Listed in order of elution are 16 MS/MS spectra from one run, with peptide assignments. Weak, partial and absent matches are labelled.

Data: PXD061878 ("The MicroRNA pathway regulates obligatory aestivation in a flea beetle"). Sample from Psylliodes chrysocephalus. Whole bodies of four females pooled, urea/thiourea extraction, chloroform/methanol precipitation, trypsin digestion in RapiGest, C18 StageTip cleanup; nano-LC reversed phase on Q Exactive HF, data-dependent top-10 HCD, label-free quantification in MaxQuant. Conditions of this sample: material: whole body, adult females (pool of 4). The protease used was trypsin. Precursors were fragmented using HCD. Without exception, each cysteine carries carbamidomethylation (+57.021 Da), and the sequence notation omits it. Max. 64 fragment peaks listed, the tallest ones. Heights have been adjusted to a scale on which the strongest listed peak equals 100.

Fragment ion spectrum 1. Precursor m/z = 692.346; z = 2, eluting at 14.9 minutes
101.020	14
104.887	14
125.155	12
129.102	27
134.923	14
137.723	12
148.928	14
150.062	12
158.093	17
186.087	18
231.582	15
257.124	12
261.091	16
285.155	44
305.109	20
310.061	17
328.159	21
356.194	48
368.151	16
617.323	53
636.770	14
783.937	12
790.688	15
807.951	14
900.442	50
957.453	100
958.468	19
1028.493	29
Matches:
1. AVNAAGPGEPSQASK (confidence 90%)
Fragment assignments:
617.323,y6
900.442,y9
957.453,y10
1028.493,y11
285.155,b3
356.194,b4
129.102,y1-H2O
158.093,int(NA-CO)
186.087,int(NA)
257.124,int(NAA)

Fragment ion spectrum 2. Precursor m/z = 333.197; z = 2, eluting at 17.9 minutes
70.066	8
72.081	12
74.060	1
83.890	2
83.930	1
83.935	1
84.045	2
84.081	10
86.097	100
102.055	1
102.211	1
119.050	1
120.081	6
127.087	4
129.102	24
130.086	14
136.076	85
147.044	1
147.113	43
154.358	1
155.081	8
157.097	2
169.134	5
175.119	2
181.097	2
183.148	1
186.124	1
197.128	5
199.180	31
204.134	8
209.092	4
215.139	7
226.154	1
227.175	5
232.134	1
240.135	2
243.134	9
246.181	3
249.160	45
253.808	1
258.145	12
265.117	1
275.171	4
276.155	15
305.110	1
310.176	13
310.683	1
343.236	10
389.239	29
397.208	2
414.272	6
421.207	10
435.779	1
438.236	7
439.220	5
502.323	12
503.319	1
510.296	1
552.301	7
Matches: none found

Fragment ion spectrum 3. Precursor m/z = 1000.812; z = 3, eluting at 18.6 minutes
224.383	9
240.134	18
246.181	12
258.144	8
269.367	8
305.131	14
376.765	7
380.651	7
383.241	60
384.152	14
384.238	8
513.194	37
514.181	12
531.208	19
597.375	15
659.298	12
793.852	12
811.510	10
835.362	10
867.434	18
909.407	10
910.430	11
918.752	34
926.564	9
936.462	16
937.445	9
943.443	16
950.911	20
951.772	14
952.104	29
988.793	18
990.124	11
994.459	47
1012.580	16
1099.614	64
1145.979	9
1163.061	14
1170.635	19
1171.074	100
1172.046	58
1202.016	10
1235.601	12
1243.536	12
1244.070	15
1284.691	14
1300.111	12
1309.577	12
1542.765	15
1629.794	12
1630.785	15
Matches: unidentified

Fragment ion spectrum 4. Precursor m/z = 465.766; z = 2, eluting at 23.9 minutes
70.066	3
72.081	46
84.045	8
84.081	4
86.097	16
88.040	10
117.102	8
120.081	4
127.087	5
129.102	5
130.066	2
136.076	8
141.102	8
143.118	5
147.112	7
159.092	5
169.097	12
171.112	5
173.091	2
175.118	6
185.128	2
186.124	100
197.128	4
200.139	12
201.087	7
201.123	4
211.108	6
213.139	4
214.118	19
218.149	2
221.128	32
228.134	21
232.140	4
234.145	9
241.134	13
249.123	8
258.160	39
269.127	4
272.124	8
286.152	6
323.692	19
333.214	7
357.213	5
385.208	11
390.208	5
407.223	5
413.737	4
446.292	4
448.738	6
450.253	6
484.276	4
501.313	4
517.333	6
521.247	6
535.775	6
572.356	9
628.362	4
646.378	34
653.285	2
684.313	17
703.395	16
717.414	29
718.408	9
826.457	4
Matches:
1. NVAEALVSK (confidence 95%)
Fragment assignments:
147.112,y1
234.145,y2
333.214,y3
446.292,y4
517.333,y5
646.378,y6
323.692,y6 2+
717.414,y7
214.118,b2
129.102,y1-H2O
628.362,y6-H2O
186.124,a2
143.118,int(VA-CO)
171.112,int(VA)
173.091,int(AE-CO)
185.128,int(AL)
201.087,int(AE)
272.124,int(AEA)
385.208,int(AEAL)
72.081,imm(V)
84.045,imm(E-H2O)
84.081,imm(K-NH3)
86.097,imm(L/I)

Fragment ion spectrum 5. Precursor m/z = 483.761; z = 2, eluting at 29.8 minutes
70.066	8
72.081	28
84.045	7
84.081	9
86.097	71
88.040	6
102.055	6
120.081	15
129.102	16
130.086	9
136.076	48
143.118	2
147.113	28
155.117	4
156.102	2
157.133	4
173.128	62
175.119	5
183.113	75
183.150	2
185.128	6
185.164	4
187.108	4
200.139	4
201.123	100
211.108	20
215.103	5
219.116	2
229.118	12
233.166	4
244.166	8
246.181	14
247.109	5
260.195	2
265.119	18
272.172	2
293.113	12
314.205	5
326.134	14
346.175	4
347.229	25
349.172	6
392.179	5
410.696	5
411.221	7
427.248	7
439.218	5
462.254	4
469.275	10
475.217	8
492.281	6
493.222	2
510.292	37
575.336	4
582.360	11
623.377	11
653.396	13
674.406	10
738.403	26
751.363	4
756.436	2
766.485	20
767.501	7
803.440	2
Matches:
1. YEVLLSDK (confidence 90%)
Fragment assignments:
147.113,y1
349.172,y3
462.254,y4
575.336,y5
674.406,y6
803.440,y7
293.113,b2
392.179,b3
129.102,y1-H2O
130.086,y1-NH3
265.119,a2
314.205,int(LLS)
72.081,imm(V)
84.045,imm(E-H2O)
84.081,imm(K-NH3)
86.097,imm(L/I)
88.040,imm(D)
102.055,imm(E)
136.076,imm(Y)
Probably co-isolated: EVDLYTVK/2 at m/z 483.76, with b2 229.118, y2 246.181, y3 347.229, y4 510.292, y5 623.377, y6 738.403

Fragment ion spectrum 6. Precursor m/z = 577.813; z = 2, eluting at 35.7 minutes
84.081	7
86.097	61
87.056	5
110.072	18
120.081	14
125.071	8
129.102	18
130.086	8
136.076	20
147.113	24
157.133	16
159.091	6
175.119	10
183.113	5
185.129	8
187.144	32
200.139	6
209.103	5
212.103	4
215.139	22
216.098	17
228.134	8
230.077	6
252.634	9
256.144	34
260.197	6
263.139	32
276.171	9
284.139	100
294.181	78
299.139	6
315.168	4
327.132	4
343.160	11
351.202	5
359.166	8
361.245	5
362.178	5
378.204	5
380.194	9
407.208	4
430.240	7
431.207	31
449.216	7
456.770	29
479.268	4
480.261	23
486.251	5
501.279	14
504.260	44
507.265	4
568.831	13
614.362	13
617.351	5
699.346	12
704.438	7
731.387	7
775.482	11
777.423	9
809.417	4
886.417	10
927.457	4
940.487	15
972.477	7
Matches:
1. TIYYLAAPSR (confidence 95%)
Fragment assignments:
175.119,y1
430.240,y4
501.279,y5
614.362,y6
777.423,y7
940.487,y8
215.139,b2
378.204,b3
187.144,a2
86.097,imm(L/I)
136.076,imm(Y)

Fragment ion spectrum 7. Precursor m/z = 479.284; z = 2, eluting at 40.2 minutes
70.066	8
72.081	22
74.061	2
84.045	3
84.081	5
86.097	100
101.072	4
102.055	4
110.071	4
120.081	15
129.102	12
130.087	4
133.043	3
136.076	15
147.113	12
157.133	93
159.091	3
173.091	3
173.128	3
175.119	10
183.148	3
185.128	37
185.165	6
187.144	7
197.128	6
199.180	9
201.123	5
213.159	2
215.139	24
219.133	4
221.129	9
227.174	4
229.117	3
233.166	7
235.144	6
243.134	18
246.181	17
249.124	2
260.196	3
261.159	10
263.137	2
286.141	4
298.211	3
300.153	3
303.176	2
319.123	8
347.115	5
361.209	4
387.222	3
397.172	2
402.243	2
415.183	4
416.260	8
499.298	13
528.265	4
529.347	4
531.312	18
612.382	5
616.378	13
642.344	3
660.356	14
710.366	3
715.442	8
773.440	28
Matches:
1. AILEGLDVK (confidence 85%)
Fragment assignments:
147.113,y1
246.181,y2
361.209,y3
531.312,y5
660.356,y6
773.440,y7
387.222,y7 2+
185.128,b2
298.211,b3
129.102,y1-H2O
130.087,y1-NH3
642.344,y6-H2O
157.133,a2
199.180,int(IL-CO)
201.123,int(LD-CO)
215.139,int(LE-CO)
227.174,int(IL)
229.117,int(LD)
243.134,int(LE)
286.141,int(GLD)
300.153,int(LEG)
415.183,int(EGLD)
72.081,imm(V)
84.045,imm(E-H2O)
84.081,imm(K-NH3)
86.097,imm(L/I)
102.055,imm(E)

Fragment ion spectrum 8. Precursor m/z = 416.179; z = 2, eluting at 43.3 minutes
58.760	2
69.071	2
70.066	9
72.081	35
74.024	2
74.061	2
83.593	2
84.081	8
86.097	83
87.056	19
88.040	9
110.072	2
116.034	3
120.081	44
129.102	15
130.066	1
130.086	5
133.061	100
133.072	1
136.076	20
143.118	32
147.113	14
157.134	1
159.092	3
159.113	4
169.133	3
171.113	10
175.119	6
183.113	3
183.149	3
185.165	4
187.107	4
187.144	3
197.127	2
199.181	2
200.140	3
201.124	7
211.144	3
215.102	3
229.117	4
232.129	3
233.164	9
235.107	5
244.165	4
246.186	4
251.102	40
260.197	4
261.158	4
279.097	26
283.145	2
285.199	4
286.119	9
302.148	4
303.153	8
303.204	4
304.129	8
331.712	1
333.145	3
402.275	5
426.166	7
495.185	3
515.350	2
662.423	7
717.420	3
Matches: not identified

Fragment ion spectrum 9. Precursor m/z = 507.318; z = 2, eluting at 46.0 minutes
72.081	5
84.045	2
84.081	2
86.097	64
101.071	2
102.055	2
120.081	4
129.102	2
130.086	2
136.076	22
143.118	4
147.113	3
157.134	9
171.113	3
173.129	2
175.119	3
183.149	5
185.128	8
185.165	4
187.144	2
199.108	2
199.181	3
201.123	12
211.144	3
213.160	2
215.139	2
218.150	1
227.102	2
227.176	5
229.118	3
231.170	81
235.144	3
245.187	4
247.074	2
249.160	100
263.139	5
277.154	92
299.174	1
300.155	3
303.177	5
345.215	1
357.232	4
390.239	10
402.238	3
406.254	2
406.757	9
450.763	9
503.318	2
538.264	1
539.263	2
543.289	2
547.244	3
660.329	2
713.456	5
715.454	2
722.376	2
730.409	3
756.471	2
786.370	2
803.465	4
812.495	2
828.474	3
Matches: no reliable match

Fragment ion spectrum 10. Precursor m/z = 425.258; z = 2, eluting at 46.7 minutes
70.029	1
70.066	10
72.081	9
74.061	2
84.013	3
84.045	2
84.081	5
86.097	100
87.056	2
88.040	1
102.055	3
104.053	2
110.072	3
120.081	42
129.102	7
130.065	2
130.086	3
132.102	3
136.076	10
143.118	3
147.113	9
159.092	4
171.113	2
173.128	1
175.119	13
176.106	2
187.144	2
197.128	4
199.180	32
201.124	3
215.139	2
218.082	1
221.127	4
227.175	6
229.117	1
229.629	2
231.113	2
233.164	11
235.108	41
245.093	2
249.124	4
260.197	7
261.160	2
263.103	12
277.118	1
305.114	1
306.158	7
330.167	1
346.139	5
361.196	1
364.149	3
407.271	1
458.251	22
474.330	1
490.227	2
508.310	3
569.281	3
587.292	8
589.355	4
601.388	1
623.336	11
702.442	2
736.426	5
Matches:
1. LLDTFLK (confidence 85%)
Fragment assignments:
147.113,y1
260.197,y2
407.271,y3
508.310,y4
623.336,y5
736.426,y6
227.175,b2
129.102,y1-H2O
130.086,y1-NH3
199.180,a2
201.124,int(LD-CO)
221.127,int(TF-CO)
229.117,int(LD)
231.113,int(TF-H2O)
233.164,int(FL-CO)
249.124,int(TF)
261.160,int(FL)
330.167,int(LDT)
346.139,int(DTF-H2O)
364.149,int(DTF)
74.061,imm(T)
84.081,imm(K-NH3)
86.097,imm(L/I)
88.040,imm(D)
120.081,imm(F)

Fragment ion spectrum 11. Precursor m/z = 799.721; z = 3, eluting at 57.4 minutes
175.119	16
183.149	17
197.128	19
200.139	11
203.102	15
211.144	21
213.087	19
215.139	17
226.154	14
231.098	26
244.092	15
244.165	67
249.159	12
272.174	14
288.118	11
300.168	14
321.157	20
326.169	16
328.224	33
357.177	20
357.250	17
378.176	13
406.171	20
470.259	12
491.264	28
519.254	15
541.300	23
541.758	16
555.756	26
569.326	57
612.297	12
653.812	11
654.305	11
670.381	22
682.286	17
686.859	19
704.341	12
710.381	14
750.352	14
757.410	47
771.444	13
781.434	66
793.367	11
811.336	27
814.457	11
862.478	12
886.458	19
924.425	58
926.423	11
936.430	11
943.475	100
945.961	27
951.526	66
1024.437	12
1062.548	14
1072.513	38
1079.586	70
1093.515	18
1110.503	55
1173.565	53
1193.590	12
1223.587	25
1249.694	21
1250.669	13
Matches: none found

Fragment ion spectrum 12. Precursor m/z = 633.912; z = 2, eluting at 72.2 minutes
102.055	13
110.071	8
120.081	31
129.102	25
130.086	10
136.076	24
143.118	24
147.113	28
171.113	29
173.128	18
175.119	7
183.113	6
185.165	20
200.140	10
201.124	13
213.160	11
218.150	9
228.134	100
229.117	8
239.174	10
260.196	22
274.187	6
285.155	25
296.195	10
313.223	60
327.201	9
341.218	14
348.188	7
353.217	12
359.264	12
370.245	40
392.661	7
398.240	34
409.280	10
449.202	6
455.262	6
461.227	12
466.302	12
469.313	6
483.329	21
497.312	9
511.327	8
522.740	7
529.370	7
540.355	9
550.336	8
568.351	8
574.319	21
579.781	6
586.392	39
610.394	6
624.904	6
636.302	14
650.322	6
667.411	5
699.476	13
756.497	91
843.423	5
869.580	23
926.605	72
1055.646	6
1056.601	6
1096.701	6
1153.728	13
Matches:
1. INIKLPLTINK (confidence 55%)
Fragment assignments:
147.113,y1
926.605,y8
1153.728,y10
228.134,b2
341.218,b3
469.313,b4
129.102,y1-H2O
130.086,y1-NH3
667.411,y6-H2O
200.140,a2
313.223,a3
624.904,precursor-H2O 2+

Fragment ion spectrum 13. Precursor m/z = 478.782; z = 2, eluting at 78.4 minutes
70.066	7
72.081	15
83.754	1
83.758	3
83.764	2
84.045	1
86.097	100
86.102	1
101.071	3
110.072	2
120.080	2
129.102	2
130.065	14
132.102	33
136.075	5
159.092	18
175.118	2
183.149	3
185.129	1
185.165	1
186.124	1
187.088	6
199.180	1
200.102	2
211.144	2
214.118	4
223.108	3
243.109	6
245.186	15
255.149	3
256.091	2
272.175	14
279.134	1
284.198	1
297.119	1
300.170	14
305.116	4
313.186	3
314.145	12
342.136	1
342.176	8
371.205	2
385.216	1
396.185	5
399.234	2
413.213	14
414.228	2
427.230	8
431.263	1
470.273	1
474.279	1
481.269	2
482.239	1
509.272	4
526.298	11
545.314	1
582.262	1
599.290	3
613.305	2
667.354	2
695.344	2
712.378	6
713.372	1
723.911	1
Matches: unassigned

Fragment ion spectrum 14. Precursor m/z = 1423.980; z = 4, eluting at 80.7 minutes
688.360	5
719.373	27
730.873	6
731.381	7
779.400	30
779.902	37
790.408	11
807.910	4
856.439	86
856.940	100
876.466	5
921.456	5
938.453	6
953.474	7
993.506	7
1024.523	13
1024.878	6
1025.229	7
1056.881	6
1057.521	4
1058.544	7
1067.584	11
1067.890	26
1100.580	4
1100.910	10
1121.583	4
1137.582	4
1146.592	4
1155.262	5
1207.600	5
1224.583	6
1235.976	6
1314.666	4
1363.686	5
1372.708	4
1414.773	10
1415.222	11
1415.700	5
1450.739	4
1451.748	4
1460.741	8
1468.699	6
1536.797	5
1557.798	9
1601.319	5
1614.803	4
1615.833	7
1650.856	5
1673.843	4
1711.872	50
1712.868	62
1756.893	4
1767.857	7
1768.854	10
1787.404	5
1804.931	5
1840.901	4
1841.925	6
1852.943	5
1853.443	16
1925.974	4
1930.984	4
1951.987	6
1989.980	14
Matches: unassigned

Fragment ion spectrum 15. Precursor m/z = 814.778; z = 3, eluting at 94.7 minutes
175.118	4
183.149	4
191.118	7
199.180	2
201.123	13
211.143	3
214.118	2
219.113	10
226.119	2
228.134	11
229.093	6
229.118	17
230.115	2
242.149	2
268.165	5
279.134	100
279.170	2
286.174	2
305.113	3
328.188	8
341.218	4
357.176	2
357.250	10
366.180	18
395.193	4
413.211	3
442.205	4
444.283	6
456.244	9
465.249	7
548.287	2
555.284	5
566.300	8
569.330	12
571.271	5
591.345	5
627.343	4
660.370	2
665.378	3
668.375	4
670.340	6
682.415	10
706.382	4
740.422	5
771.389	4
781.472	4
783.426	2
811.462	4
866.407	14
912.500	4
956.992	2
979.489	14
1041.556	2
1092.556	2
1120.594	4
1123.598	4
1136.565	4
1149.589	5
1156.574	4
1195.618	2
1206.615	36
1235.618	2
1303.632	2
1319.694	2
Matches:
1. DLVQLIVNNNIGGIICDFSPLK (confidence 99%)
Fragment assignments:
357.250,y3
444.283,y4
591.345,y5
706.382,y6
866.407,y7
979.489,y8
1092.556,y9
1149.589,y10
1206.615,y11
1319.694,y12
229.118,b2
328.188,b3
456.244,b4
569.330,b5
682.415,b6
781.472,b7
1123.598,b10
566.300,y10-H2O 2+
665.378,b6-NH3
201.123,a2
183.149,int(PL-CO)
211.143,int(PL)
214.118,int(VN)
228.134,int(VQ)
229.093,int(NN)
242.149,int(QL)
341.218,int(LVQ)
442.205,int(VNNN)

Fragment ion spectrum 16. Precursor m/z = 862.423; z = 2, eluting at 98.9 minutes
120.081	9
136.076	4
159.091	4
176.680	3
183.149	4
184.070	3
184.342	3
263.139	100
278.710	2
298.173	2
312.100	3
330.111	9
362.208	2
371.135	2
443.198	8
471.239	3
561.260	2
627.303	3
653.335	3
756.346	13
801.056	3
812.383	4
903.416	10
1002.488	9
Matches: unknown